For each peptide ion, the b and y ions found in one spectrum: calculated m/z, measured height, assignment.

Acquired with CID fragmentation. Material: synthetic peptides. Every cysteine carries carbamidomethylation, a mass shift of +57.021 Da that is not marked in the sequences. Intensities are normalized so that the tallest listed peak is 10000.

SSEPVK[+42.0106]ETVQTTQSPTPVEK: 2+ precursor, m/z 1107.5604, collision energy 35
> 472.277 2400 (y4)
> 500.235 400 (b5)
> 573.324 200 (y5)
> 608.314 100 (y11++)
> 670.341 3601 (b6)
> 757.409 5801 (y7)
> 799.383 1400 (b7)
> 857.947 800 (y15++)
> 885.468 1300 (y8)
> 900.431 900 (b8)
> 907.481 100 (y16++)
> 920.452 100 (b17++)
> 956.007 10000 (y17++)
> 969.986 100 (b18++)
> 986.515 3101 (y9)
> 999.499 2000 (b9)
> 1020.528 1100 (y18++)
> 1034.508 100 (b19++)
> 1064.044 300 (y19++)
> 1087.563 4399 (y10)
> 1127.558 900 (b10)
> 1215.622 5801 (y11)
> 1228.606 1300 (b11)
> 1314.690 1801 (y12)
> 1329.653 500 (b12)
> 1415.738 3401 (y13)
> 1457.712 1600 (b13)
> 1544.744 3701 (b14)
> 1714.886 1200 (y15)
> 1742.844 1000 (b16)
> 1938.965 600 (b18)

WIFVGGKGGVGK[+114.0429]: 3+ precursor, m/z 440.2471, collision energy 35
> 261.156 600 (y1)
> 300.171 2600 (b2)
> 318.177 800 (y2)
> 358.706 400 (y7++)
> 387.217 2200 (y8++)
> 417.246 200 (y3)
> 423.237 300 (b8++)
> 447.239 300 (b3)
> 501.282 600 (b10++)
> 510.285 10000 (y10++)
> 529.793 300 (b11++)
> 531.289 200 (y5)
> 546.307 500 (b4)
> 566.827 1200 (y11++)
> 603.329 1801 (b5)
> 659.383 100 (y6)
> 660.350 100 (b6)
> 716.405 200 (y7)
> 773.426 1100 (y8)

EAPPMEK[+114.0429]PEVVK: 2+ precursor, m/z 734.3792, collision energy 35
> 571.345 400 (y5)
> 634.339 10000 (y10++)
> 669.858 300 (y11++)
> 813.483 300 (y6)
> 942.525 100 (y7)
> 1123.509 200 (b9)
> 1170.619 200 (y9)
> 1338.709 300 (y11)

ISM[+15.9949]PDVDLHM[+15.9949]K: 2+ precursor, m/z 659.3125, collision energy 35
> 294.148 600 (y2)
> 330.163 400 (y5++)
> 348.159 600 (b3)
> 431.207 1000 (y3)
> 437.210 200 (y7++)
> 445.212 400 (b4)
> 485.737 800 (y8++)
> 512.742 900 (b9++)
> 544.291 2000 (y4)
> 559.254 6201 (y9++)
> 586.260 600 (b10++)
> 602.770 2100 (y10++)
> 758.387 600 (y6)
> 774.334 600 (b7)
> 873.413 300 (y7)
> 887.418 500 (b8)
> 970.466 10000 (y8)
> 1024.477 600 (b9)
> 1117.502 400 (y9)
> 1171.512 600 (b10)

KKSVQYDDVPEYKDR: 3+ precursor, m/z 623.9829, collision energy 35
> 257.197 200 (b2)
> 290.146 200 (y2)
> 291.156 200 (y4++)
> 404.203 6001 (y6++)
> 418.241 400 (y3)
> 425.227 200 (b7++)
> 443.298 200 (b4)
> 453.738 6499 (y7++)
> 482.740 1000 (b8++)
> 511.251 800 (y8++)
> 532.275 800 (b9++)
> 568.765 200 (y9++)
> 571.356 300 (b5)
> 581.304 4299 (y4)
> 645.322 100 (b11++)
> 650.296 300 (y10++)
> 710.347 1000 (y5)
> 714.326 400 (y11++)
> 726.854 200 (b12++)
> 734.420 200 (b6)
> 763.860 200 (y12++)
> 790.901 100 (b13++)
> 807.400 10000 (y6)
> 848.415 1400 (b14++)
> 849.446 1000 (b7)
> 871.423 4399 (y14++)
> 906.468 300 (y7)
> 964.473 3000 (b8)
> 1021.495 200 (y8)
> 1063.542 2100 (b9)
> 1136.522 100 (y9)

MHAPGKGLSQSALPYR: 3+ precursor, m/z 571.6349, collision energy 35
> 175.119 300 (y1)
> 269.107 3601 (b2)
> 274.663 100 (y4++)
> 340.144 2400 (b3)
> 396.713 200 (b8++)
> 417.727 200 (y7++)
> 435.235 1500 (y3)
> 440.229 100 (b9++)
> 461.243 100 (y8++)
> 494.218 200 (b5)
> 504.258 200 (b10++)
> 546.296 100 (y10++)
> 547.774 300 (b11++)
> 548.319 1200 (y4)
> 583.293 400 (b12++)
> 610.343 200 (y11++)
> 619.356 700 (y5)
> 622.313 200 (b6)
> 638.854 400 (y12++)
> 639.835 500 (b13++)
> 679.334 300 (b7)
> 687.380 10000 (y13++)
> 688.361 1500 (b14++)
> 706.388 1200 (y6)
> 722.899 7402 (y14++)
> 769.893 200 (b15++)
> 791.428 1000 (y15++)
> 792.419 400 (b8)
> 834.447 200 (y7)
> 879.451 100 (b9)
> 921.479 400 (y8)
> 1091.584 300 (y10)

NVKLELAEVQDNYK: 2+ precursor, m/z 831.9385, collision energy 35
> 310.176 300 (y2)
> 342.214 400 (b3)
> 424.219 1500 (y3)
> 455.298 1801 (b4)
> 539.246 1500 (y4)
> 540.272 300 (y9++)
> 584.340 1801 (b5)
> 620.333 200 (b11++)
> 667.305 2600 (y5)
> 697.424 2200 (b6)
> 725.383 10000 (y12++)
> 758.886 500 (b13++)
> 766.373 3401 (y6)
> 768.461 2300 (b7)
> 774.917 1100 (y13++)
> 895.416 4500 (y7)
> 897.504 1600 (b8)
> 966.453 7202 (y8)
> 996.572 1899 (b9)
> 1079.537 5200 (y9)
> 1124.631 1000 (b10)
> 1208.579 6499 (y10)
> 1239.658 1400 (b11)
> 1321.663 5601 (y11)
> 1353.701 400 (b12)
> 1449.758 1000 (y12)
> 1516.764 400 (b13)

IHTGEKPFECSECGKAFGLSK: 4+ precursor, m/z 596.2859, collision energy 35
> 222.790 100 (b6+++)
> 234.145 300 (y2)
> 251.150 1600 (b2)
> 352.198 200 (b3)
> 404.250 200 (y4)
> 484.255 1200 (y9++)
> 520.264 200 (b9++)
> 538.262 200 (b5)
> 544.898 100 (b14+++)
> 548.776 100 (y10++)
> 551.319 300 (y5)
> 572.929 1300 (y15+++)
> 587.596 3000 (b15+++)
> 615.627 300 (y16+++)
> 622.356 500 (y6)
> 643.795 100 (b11++)
> 658.641 100 (y17+++)
> 666.357 200 (b6)
> 672.308 500 (y12++)
> 677.648 3201 (y18+++)
> 679.305 200 (b18+++)
> 708.317 400 (b12++)
> 711.331 10000 (y19+++)
> 717.000 200 (b19+++)
> 736.829 200 (y13++)
> 746.010 500 (b20+++)
> 750.451 200 (y7)
> 757.017 300 (y20+++)
> 763.410 100 (b7)
> 788.332 200 (b13++)
> 807.472 400 (y8)
> 810.363 600 (y14++)
> 816.843 200 (b14++)
> 858.890 1300 (y15++)
> 922.937 200 (y16++)

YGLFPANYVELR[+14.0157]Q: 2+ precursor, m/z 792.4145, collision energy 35
> 317.193 200 (y2)
> 334.176 1100 (b3)
> 430.277 400 (y3)
> 481.245 800 (b4)
> 552.296 900 (y9++)
> 559.320 600 (y4)
> 625.830 2200 (y10++)
> 649.334 200 (b6)
> 658.388 700 (y5)
> 710.883 200 (y12++)
> 719.380 1400 (b12++)
> 763.377 100 (b7)
> 821.452 500 (y6)
> 926.441 100 (b8)
> 935.495 500 (y7)
> 1006.532 400 (y8)
> 1025.509 200 (b9)
> 1103.584 10000 (y9)
> 1154.552 300 (b10)
> 1250.653 600 (y10)
> 1267.636 200 (b11)

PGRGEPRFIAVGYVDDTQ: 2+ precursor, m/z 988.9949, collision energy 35
> 497.247 1500 (b5)
> 590.833 100 (b11++)
> 692.349 100 (y12++)
> 700.875 200 (b13++)
> 750.401 400 (b7)
> 807.923 7202 (b15++)
> 865.436 10000 (b16++)
> 911.958 200 (y16++)
> 915.960 500 (b17++)
> 940.469 200 (y17++)
> 967.437 200 (y9)
> 1480.743 1801 (y13)
> 1666.807 200 (y15)

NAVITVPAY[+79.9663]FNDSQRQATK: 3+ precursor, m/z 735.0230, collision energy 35
> 285.156 1200 (b3)
> 398.240 400 (b4)
> 467.241 200 (y8++)
> 499.287 200 (b5)
> 598.356 300 (b6)
> 719.312 100 (y11++)
> 803.357 4600 (y13++)
> 852.891 1400 (y14++)
> 903.415 4900 (y15++)
> 959.957 10000 (y16++)
> 1009.475 2700 (b9)

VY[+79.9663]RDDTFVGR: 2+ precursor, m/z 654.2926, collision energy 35
> 232.140 1100 (y2)
> 331.209 700 (y3)
> 343.105 500 (b2)
> 478.277 1400 (y4)
> 483.244 1300 (y8++)
> 489.192 100 (b7++)
> 499.206 800 (b3)
> 538.726 100 (b8++)
> 579.325 9302 (y5)
> 604.758 6499 (y9++)
> 614.233 10000 (b4)
> 694.352 3501 (y6)
> 729.260 8999 (b5)
> 809.379 1300 (y7)
> 830.308 400 (b6)
> 977.376 700 (b7)
> 1076.445 2300 (b8)
> 1133.466 1100 (b9)